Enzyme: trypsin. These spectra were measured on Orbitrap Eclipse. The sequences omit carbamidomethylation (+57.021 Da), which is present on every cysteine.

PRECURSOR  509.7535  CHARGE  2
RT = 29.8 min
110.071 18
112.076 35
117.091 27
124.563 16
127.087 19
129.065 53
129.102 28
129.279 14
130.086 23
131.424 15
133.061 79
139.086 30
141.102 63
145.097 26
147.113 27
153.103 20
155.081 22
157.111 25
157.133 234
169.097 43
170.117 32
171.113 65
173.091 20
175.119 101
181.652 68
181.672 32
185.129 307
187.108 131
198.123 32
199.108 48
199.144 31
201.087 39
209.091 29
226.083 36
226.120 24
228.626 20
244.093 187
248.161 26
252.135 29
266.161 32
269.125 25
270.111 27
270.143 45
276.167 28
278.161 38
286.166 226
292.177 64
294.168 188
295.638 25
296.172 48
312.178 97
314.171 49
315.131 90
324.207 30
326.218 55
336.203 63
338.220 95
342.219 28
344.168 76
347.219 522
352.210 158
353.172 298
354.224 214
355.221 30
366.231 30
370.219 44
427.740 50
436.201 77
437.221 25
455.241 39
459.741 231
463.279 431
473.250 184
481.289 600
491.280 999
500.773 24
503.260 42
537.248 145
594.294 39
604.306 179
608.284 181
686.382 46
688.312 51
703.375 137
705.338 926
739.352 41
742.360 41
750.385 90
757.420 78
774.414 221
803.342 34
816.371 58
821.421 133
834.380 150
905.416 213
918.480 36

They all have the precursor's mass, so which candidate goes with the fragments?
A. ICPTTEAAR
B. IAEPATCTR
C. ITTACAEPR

B
Matched ions (b and y): 2 for A, 12 for B and 2 for C.

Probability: 99%
Marked peaks:
| m/z | ion |
|---|---|
| 175.119 | y1 +R |
| 276.167 | y2 +T |
| 436.201 | y3 +C |
| 537.248 | y4 +T |
| 269.125 | y4^2+ |
| 608.284 | y5 +A |
| 705.338 | y6 +P |
| 353.172 | y6^2+ |
| 834.380 | y7 +E |
| 905.416 | y8 +A |
| 185.129 | b2 +IA |
| 314.171 | b3 +E |
| 157.111 | y1-H2O |
| 295.638 | y5-H2O^2+ |
| 688.312 | y6-NH3 |
| 344.168 | y6-H2O^2+ |
| 816.371 | y7-H2O |
| 157.133 | a2 |
Likely also present: TPAGVM[+15.9949]VSNK (2+, m/z 510.26): y1 147.113, b2 199.108, b3 270.143, y5 594.294, y7 750.385, y8 821.421, y9 918.480